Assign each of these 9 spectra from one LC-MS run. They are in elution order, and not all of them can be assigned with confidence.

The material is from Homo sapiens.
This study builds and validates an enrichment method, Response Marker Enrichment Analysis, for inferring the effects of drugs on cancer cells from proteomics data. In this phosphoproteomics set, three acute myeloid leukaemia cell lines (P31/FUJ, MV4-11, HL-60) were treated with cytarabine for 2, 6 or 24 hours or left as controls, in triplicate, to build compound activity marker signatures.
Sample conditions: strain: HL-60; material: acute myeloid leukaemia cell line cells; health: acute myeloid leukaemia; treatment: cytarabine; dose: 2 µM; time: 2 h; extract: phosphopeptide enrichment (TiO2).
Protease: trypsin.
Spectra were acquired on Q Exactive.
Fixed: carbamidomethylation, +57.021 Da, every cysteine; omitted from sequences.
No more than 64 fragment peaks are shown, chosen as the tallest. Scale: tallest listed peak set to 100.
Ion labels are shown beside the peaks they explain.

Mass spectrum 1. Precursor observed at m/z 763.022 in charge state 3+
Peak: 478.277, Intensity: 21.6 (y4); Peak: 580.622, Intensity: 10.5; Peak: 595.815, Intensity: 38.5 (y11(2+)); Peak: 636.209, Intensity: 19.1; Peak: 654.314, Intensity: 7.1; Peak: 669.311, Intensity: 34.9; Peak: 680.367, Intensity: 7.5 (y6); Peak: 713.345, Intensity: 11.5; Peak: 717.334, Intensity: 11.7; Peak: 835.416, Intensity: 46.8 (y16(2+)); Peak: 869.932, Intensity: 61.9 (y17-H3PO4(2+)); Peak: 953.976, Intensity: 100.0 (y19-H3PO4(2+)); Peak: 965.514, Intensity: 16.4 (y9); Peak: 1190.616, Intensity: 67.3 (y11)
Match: GPGAPAS[+79.9663]PSASHPQGLDTTPKPH
Certainty: 0.90
Formula: C95H148N29O35P | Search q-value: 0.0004 | From protein: Rho GTPase-activating protein 4 (ARHGAP4, P98171)

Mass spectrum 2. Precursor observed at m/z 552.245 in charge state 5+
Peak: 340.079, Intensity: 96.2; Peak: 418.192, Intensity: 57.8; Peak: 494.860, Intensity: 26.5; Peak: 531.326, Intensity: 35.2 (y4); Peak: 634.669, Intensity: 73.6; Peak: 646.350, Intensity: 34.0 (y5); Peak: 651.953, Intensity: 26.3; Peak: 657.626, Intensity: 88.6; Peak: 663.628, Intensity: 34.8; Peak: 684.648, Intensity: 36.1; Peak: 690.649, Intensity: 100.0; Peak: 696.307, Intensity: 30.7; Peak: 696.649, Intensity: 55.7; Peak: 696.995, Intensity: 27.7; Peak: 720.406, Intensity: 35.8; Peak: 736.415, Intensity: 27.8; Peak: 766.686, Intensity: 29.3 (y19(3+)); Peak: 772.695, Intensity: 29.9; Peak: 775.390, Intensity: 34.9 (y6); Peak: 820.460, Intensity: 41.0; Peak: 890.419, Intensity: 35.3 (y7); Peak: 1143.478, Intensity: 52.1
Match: NMVDLVNTHHLHS[+79.9663]SSDDEDDRLK
Certainty: 0.20
Lower-ranked matches: NMVDLVNTHHLHSS[+79.9663]SDDEDDRLK (prob. 0.15); NMVDLVNTHHLHSSS[+79.9663]DDEDDRLK (prob. 0.15); NMVDLVNT[+79.9663]HHLHSSSDDEDDRLK (prob. 0.10)
Localization is not certain.

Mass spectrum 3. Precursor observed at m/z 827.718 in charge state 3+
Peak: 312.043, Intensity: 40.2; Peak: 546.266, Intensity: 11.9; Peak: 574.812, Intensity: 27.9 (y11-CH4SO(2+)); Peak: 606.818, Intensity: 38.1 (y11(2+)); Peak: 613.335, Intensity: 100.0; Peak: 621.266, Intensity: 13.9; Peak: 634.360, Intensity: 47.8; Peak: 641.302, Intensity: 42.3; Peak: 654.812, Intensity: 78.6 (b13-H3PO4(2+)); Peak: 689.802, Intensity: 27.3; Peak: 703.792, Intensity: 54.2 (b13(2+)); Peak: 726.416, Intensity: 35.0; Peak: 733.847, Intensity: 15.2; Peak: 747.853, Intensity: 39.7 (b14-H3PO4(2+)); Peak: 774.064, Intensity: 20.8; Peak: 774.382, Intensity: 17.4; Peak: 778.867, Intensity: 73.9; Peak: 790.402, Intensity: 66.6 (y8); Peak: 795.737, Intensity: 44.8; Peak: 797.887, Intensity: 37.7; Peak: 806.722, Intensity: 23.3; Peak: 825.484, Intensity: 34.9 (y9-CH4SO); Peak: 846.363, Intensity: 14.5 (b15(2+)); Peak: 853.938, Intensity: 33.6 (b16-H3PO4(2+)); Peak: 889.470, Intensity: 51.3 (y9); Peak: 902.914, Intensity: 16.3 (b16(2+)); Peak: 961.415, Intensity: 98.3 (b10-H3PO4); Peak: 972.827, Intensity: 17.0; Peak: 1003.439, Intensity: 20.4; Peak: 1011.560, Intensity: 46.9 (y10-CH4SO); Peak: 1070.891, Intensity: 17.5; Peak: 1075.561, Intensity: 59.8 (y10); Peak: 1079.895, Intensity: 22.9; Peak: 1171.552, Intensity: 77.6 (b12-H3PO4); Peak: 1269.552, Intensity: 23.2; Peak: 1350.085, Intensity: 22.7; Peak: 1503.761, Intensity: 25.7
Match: LSSESHHGGS[+79.9663]PIHWVLPAGM[+15.9949]SAK
Certainty: 0.40
Lower-ranked matches: LS[+79.9663]SESHHGGSPIHWVLPAGM[+15.9949]SAK (prob. 0.15); LSSES[+79.9663]HHGGSPIHWVLPAGM[+15.9949]SAK (prob. 0.15); LSS[+79.9663]ESHHGGSPIHWVLPAGM[+15.9949]SAK (prob. 0.15)
Localization is not certain.
From protein: YTH domain-containing protein 1 (YTHDC1, Q96MU7)

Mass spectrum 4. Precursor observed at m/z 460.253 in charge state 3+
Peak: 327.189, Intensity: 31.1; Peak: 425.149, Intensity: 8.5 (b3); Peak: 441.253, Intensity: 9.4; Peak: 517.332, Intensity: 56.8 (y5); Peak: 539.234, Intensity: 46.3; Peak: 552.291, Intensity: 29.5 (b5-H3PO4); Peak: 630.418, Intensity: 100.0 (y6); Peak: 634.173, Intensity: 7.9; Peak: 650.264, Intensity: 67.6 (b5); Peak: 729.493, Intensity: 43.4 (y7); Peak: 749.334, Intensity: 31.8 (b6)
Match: RTS[+79.9663]PQVLGSILK
Certainty: 0.75
Lower-ranked matches: RT[+79.9663]SPQVLGSILK (prob. 0.10)
Localization is not certain.
From protein: FMR1-interacting protein NUFIP2 (NUFIP2, Q7Z417)

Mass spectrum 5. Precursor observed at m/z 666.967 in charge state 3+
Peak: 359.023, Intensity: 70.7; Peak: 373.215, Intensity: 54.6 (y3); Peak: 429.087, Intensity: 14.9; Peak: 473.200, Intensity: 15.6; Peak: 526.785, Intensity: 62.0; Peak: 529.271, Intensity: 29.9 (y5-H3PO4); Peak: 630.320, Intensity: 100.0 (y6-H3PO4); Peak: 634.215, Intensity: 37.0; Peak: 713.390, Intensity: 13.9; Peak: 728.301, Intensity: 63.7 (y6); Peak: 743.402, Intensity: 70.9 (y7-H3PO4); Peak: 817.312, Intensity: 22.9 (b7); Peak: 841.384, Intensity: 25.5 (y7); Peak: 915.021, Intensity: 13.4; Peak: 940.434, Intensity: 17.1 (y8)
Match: NINMDNDLEVLTSS[+79.9663]PTR
Certainty: 0.70
Lower-ranked matches: NINMDNDLEVLTS[+79.9663]SPTR (prob. 0.15)
Localization is not certain.
From protein: Ubiquitin carboxyl-terminal hydrolase 16 (USP16, Q9Y5T5)

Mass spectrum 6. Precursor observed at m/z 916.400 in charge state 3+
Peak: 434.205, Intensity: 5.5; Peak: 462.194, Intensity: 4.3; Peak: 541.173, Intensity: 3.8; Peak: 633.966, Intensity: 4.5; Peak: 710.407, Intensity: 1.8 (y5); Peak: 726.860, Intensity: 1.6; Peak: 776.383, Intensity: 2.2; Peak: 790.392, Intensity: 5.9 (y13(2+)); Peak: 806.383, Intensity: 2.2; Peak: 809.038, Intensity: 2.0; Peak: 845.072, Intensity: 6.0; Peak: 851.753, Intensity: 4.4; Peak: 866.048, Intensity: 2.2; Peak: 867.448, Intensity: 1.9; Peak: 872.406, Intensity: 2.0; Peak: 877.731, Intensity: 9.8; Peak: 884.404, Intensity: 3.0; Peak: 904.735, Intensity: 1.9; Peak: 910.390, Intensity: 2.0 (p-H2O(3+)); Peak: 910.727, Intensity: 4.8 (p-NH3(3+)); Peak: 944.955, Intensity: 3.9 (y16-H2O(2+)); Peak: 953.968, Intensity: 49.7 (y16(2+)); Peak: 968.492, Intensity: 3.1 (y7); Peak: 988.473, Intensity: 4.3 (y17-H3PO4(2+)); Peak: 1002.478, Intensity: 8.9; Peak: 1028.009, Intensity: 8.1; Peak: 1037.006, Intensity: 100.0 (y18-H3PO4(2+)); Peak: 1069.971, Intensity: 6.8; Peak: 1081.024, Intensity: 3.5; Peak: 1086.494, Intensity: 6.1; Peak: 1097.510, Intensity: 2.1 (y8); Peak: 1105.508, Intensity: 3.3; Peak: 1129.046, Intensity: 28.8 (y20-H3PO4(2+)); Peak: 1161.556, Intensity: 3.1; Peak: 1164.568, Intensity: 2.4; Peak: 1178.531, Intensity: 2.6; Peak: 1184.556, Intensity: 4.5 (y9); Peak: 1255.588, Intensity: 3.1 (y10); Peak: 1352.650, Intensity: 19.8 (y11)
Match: QPS[+79.9663]PSPS[+79.9663]PTERAPASEEEFQFLR
Certainty: 0.95
Formula: C113H173N31O45P2 | From protein: Protein PML (PML, P29590)

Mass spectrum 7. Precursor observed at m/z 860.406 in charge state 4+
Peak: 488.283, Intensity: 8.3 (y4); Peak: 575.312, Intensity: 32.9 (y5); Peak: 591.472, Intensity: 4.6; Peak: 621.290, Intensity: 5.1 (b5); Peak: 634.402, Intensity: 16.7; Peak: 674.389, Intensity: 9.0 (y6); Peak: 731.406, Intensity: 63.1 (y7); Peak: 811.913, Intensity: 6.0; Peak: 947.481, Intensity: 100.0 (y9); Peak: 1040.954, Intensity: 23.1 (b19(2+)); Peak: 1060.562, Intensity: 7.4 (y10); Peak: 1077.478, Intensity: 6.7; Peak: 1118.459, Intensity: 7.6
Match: SLEQYDQVLDGAHGAS[+79.9663]LTDLANLSEGVSLAER
Certainty: 0.45
Lower-ranked matches: SLEQYDQVLDGAHGASLT[+79.9663]DLANLSEGVSLAER (prob. 0.20); S[+79.9663]LEQYDQVLDGAHGASLTDLANLSEGVSLAER (prob. 0.15); SLEQY[+79.9663]DQVLDGAHGASLTDLANLSEGVSLAER (prob. 0.10)
Localization is not certain.
From protein: Epidermal growth factor receptor substrate 15-like 1 (EPS15L1, Q9UBC2)

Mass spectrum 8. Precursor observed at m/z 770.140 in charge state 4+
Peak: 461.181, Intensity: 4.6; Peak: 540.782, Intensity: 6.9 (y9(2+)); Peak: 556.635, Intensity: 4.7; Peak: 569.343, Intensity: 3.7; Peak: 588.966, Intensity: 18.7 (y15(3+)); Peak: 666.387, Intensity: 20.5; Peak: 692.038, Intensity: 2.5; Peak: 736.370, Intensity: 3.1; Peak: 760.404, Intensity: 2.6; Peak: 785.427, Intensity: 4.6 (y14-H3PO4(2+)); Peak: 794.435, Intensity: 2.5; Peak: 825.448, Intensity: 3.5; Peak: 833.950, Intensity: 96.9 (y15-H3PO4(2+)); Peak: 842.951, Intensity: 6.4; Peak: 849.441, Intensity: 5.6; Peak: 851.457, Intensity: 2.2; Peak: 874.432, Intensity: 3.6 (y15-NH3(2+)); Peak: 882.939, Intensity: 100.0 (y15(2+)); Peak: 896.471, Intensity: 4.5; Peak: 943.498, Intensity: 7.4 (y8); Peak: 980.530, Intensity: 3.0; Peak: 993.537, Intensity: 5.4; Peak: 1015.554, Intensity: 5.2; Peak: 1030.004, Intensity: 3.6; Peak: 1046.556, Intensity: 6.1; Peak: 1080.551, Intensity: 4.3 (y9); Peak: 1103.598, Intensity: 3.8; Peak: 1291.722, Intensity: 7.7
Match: ELS[+79.9663]PLISLPSPVPPLS[+79.9663]PIHSNQQTLPR
Certainty: 0.40
Lower-ranked matches: ELSPLISLPS[+79.9663]PVPPLS[+79.9663]PIHSNQQTLPR (prob. 0.10); ELSPLIS[+79.9663]LPSPVPPLS[+79.9663]PIHSNQQTLPR (prob. 0.05)
Localization is not certain.

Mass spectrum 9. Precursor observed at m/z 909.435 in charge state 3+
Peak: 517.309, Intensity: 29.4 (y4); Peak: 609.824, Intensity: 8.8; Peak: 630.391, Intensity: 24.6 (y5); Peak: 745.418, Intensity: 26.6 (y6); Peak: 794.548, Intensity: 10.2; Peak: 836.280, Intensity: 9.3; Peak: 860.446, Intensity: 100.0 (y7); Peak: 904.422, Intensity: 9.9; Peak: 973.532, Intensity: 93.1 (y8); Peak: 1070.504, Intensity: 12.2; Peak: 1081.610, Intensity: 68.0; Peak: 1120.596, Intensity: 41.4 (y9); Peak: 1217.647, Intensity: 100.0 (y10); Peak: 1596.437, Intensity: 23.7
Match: VANPFWNQLS[+79.9663]ASNPFLDDITQLR
Certainty: 0.45
Lower-ranked matches: VANPFWNQLSAS[+79.9663]NPFLDDITQLR (prob. 0.45)
Localization is not certain.
From protein: Metastasis-associated in colon cancer protein 1 (MACC1, Q6ZN28)